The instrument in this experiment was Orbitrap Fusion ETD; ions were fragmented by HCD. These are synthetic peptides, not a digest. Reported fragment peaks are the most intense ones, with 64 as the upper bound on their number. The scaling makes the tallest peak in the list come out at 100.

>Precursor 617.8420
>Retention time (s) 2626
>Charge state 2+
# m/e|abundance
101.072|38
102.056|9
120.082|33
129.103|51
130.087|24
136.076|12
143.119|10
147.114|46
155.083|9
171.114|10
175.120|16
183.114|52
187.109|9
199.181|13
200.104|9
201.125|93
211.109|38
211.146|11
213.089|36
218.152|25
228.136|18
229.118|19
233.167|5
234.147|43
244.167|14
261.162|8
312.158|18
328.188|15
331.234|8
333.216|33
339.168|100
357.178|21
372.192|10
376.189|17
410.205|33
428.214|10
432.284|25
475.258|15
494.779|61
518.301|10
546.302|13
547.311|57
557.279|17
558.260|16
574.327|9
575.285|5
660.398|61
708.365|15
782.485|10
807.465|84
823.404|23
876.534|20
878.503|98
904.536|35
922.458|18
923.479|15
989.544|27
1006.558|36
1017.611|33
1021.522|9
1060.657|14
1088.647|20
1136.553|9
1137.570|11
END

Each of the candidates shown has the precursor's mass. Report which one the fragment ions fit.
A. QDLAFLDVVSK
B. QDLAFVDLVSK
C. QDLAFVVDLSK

Choice A (QDLAFLDVVSK). Matched ions (b and y): 11 for A, 9 for B and 8 for C.

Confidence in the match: 99%
Fragment assignments: a1 (101.07); Imm-F (120.08); y1-H2O (129.10); y1-NH3 (130.09); y1 (147.11); VS internal (187.11); DL-CO internal (201.13); DL internal (229.12); FL-CO internal (233.17); y2 (234.15); FL internal (261.16); LDV internal (328.19); y3 (333.22); b3-H2O (339.17); b3 (357.18); FLD internal (376.19); b4-H2O (410.21); b4 (428.21); y4 (432.28); FLDV internal (475.26); y5 (547.31); b5-H2O (557.28); b5-NH3 (558.26); b5 (575.29); y6 (660.40); y7 (807.47); y8 (878.50)